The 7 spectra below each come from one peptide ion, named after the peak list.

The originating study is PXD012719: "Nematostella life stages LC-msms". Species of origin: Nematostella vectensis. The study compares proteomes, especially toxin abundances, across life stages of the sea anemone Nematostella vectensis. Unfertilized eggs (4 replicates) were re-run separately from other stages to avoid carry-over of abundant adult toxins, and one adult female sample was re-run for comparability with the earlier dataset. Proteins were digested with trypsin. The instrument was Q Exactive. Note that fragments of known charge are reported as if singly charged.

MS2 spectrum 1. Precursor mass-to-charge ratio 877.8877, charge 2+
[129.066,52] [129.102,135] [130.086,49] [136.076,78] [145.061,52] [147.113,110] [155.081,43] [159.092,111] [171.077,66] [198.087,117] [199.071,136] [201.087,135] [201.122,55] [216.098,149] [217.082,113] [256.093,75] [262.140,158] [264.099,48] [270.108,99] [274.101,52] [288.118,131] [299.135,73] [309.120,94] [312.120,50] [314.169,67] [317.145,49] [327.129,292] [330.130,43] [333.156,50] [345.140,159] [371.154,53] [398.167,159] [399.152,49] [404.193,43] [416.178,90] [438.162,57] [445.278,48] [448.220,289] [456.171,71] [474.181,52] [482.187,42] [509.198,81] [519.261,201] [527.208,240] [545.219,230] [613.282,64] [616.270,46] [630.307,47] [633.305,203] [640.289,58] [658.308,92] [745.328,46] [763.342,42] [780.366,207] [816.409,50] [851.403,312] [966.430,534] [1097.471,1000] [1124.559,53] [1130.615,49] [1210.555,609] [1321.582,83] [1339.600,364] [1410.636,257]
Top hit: AGSEAEIMDAFNAWDK
How sure: 99%
Peak identities:
129.066,b(2)
129.102,y(1)-H2O
130.086,y(1)-NH3
145.061,int GS
147.113,y(1)
159.092,immonium W
198.087,b(3)-H2O
199.071,int SE-H2O
201.087,int EA
216.098,b(3)
217.082,int SE
256.093,int GSE-H2O
262.140,y(2)
270.108,int SEA-H2O
274.101,int GSE
288.118,int SEA
312.120,int EAE-H2O
314.169,int AEI
317.145,a(4)
327.129,b(4)-H2O
330.130,int EAE
333.156,int AFN
345.140,b(4)
398.167,b(5)-H2O
404.193,int AFNA
416.178,b(5)
448.220,y(3)
519.261,y(4)
527.208,b(6)-H2O
545.219,b(6)
616.270,y(5)-NH3
630.307,a(7)
633.305,y(5)
640.289,b(7)-H2O
658.308,b(7)
763.342,y(6)-NH3
780.366,y(6)
851.403,y(7)
966.430,y(8)
1097.471,y(9)
1210.555,y(10)
1321.582,y(11)-H2O
1339.600,y(11)
1410.636,y(12)

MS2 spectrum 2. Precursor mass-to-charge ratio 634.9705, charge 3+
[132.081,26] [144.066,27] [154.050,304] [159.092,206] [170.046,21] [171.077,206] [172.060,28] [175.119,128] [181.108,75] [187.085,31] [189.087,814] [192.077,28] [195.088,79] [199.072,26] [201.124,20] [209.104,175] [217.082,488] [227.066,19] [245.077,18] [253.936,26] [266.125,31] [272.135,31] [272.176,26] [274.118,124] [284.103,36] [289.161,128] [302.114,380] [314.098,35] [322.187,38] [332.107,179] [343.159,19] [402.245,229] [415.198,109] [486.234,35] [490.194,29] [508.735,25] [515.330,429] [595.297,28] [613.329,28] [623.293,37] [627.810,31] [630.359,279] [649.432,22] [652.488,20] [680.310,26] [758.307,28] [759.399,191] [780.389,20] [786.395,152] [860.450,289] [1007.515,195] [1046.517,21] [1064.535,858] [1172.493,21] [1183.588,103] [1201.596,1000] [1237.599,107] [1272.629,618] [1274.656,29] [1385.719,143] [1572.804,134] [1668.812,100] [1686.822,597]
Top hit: SEDWIAHGFTEDLINR
How sure: 99%
Peak identities:
159.092,immonium W
175.119,y(1)
181.108,int AH-CO
189.087,a(2)
195.088,int HG
199.072,b(2)-H2O
209.104,int AH
217.082,b(2)
227.066,int ED-H2O
245.077,int ED
266.125,int AHG
272.135,y(2)-NH3
274.118,int DW-CO
289.161,y(2)
302.114,int DW
314.098,b(3)-H2O
322.187,int IAH
332.107,b(3)
402.245,y(3)
415.198,int DWI
486.234,int DWIA
515.330,y(4)
613.329,y(5)-NH3
627.810,y(11)-H2O²⁺
630.359,y(5)
759.399,y(6)
786.395,y(13)²⁺
860.450,y(7)
1007.515,y(8)
1046.517,y(9)-H2O
1064.535,y(9)
1183.588,y(10)-H2O
1201.596,y(10)
1272.629,y(11)
1385.719,y(12)
1668.812,y(14)-H2O
1686.822,y(14)

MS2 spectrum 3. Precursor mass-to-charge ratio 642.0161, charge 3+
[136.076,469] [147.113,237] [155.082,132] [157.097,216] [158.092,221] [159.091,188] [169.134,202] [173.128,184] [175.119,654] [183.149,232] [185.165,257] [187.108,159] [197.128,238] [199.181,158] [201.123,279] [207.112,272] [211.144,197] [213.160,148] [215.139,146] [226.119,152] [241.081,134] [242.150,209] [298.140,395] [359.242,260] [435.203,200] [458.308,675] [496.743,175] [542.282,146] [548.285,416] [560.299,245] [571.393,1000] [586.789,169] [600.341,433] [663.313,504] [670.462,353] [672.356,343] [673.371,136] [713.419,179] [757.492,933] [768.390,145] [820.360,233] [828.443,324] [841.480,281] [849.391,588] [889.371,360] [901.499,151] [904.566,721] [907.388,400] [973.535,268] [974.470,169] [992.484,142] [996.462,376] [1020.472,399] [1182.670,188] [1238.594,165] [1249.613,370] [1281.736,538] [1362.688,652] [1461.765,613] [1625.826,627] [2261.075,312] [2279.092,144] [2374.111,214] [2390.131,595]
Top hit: SFDREGQSLFSVIVIAR
How sure: 99%
Peak identities:
158.092,y(1)-NH3
175.119,y(1)
207.112,a(2)
359.242,y(3)
458.308,y(4)
571.393,y(5)
670.462,y(6)
757.492,y(7)
820.360,b(7)
904.566,y(8)
907.388,b(8)
992.484,a(9)
1020.472,b(9)

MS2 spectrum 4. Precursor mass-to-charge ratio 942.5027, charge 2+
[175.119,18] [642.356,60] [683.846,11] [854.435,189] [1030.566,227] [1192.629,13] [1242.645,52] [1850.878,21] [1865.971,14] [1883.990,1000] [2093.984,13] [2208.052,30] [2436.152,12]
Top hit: IVTGRDPDPLQPIYGSR
How sure: 90%
Peak identities:
175.119,y(1)
642.356,b(6)
854.435,b(8)
1030.566,y(9)
1192.629,b(11)
1242.645,y(11)
1883.990,prec

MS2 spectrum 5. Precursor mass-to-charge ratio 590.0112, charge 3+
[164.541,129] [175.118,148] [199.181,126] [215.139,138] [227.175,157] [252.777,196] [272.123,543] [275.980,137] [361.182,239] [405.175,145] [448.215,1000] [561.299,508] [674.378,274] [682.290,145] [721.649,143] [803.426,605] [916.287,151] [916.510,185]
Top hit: DGVLLLQLLEIISGER
How sure: 99%
Peak identities:
175.118,y(1)
199.181,int LL-CO
227.175,int LL
272.123,b(3)
361.182,y(3)
448.215,y(4)
561.299,y(5)
674.378,y(6)
803.426,y(7)
916.510,y(8)

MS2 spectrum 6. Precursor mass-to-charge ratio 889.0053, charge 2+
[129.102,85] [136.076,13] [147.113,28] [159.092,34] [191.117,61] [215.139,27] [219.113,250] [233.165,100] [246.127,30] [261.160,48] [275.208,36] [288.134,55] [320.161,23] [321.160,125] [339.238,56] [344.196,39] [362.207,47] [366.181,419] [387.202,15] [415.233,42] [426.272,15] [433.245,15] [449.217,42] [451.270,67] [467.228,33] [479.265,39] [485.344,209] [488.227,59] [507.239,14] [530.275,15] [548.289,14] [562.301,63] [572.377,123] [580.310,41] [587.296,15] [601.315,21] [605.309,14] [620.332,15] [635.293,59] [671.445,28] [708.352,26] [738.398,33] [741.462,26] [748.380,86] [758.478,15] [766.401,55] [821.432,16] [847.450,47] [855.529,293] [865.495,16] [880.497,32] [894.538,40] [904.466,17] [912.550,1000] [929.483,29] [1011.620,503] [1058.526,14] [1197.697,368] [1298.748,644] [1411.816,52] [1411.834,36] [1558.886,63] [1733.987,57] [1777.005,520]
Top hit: FAFITWVGPSVSPLKK
How sure: 99%
Peak identities:
129.102,y(1)-H2O
147.113,y(1)
159.092,immonium W
191.117,a(2)
215.139,int IT
219.113,b(2)
233.165,int FI-CO
261.160,int FI
275.208,y(2)
288.134,int TW
339.238,int PLK
344.196,int FIT-H2O
362.207,int FIT
366.181,b(3)
387.202,int TWV
426.272,int SPLK
433.245,int AFIT
451.270,a(4)
479.265,b(4)
485.344,y(4)
548.289,int FITW
562.301,b(5)-H2O
572.377,y(5)
580.310,b(5)
671.445,y(6)
748.380,b(6)-H2O
758.478,y(7)
847.450,b(7)-H2O
855.529,y(8)
880.497,prec-NH3²⁺
894.538,y(9)-H2O
904.466,b(8)-H2O
912.550,y(9)
1011.620,y(10)
1197.697,y(11)
1298.748,y(12)
1411.834,y(13)
1558.886,y(14)
1777.005,prec

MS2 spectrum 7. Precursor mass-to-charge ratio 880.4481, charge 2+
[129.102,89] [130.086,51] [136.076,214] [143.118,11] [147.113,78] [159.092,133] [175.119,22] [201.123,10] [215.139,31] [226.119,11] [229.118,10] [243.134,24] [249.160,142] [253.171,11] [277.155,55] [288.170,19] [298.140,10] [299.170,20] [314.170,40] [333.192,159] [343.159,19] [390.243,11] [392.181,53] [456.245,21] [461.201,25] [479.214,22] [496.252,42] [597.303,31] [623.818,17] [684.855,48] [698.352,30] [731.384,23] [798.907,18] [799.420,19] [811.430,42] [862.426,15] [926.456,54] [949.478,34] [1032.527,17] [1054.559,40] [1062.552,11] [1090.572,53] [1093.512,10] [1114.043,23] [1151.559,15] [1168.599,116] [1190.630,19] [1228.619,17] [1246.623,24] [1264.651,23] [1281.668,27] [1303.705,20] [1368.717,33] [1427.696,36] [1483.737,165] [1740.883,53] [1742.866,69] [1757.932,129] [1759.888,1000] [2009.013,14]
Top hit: YLDSLNKDLTTYWK
How sure: 99%
Peak identities:
129.102,y(1)-H2O
130.086,y(1)-NH3
136.076,immonium Y
147.113,y(1)
159.092,immonium W
201.123,int SL
215.139,int LT
229.118,int LD
249.160,a(2)
277.155,b(2)
333.192,y(2)
392.181,b(3)
461.201,b(4)-H2O
479.214,b(4)
496.252,y(3)
597.303,y(4)
623.818,b(11)-H2O²⁺
684.855,y(11)²⁺
698.352,y(5)
798.907,y(13)²⁺
811.430,y(6)
926.456,y(7)
949.478,b(8)
1054.559,y(8)
1062.552,b(9)
1151.559,y(9)-NH3
1168.599,y(9)
1246.623,b(11)-H2O
1264.651,b(11)
1281.668,y(10)
1368.717,y(11)
1427.696,b(12)
1483.737,y(12)
1759.888,prec